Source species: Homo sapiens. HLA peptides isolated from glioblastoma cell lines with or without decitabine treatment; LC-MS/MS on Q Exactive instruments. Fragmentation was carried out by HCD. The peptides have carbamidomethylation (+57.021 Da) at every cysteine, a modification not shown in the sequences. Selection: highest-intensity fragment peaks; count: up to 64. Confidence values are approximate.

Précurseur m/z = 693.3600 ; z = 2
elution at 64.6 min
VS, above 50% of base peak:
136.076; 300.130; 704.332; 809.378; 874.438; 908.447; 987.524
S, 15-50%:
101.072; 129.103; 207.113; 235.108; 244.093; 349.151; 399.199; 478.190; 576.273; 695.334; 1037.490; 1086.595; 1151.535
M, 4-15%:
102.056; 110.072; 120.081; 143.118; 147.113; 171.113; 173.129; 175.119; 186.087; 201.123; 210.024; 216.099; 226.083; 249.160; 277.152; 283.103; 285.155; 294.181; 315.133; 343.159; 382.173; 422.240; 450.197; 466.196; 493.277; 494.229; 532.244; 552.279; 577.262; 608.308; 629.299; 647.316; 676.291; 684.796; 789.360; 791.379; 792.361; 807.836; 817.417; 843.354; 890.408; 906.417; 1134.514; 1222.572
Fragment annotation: 175.12 (y1), 576.27 (y5), 647.32 (y6), 704.33 (y7), 817.42 (y8), 874.44 (y9), 987.52 (y10), 1086.60 (y11), 300.13 (b3), 399.20 (b4), 629.30 (y6-H2O), 283.10 (b3-NH3), 382.17 (b4-NH3), 552.28 (b6-NH3), 186.09 (int GAG), 285.16 (int GQV), 101.07 (immonium Q)
Rank 1: NGQVIGIGAGQ[+0.9840]QSR
Match probability: 50%
Alternatives: NGQVIGIGAGQQ[+0.9840]SR (50%)
These differ only in where the modification sits.
Protein match: Bifunctional purine biosynthesis protein ATIC (ATIC, P31939)
Protein's organism: Homo sapiens